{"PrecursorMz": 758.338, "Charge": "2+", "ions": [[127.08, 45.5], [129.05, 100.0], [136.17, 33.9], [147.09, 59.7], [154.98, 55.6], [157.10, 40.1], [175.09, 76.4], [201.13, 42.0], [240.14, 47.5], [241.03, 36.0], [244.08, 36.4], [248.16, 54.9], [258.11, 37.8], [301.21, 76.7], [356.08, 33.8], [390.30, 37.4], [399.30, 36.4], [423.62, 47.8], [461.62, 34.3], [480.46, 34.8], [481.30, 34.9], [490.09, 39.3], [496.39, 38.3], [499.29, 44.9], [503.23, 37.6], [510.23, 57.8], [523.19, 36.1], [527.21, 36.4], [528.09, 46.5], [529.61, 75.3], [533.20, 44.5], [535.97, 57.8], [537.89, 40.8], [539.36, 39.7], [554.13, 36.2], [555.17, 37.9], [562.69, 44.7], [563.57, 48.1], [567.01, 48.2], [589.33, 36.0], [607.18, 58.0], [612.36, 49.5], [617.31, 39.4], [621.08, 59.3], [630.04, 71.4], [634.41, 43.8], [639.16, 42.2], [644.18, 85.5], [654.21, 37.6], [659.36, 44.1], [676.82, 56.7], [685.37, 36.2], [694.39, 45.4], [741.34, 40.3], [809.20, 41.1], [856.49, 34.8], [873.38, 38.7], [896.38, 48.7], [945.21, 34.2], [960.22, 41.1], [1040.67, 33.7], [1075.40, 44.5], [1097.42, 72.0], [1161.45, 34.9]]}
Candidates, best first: {"LSGPSNSSM[Oxidation]EDFTK": 0.99}
Explained intensity: 22% | Bonds covered: 10 of 13
Peaks accounted for: y1-H2O = 129.05, y1 = 147.09, b2 = 201.13, b3-H2O = 240.14, y2 = 248.16, b3 = 258.11, y4 = 510.23, y9^2+ = 537.89, y11^2+ = 630.04, y5 = 639.16, y7 = 873.38, y8 = 960.22, y10 = 1161.45

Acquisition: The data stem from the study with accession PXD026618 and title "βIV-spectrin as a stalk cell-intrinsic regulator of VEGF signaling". The sample derives from Mus musculus. Experimental condition: material: endothelial cells. The mass spectrometer used for acquisition was Orbitrap Fusion Lumos. Fragment m/z values are accurate only to about 0.5.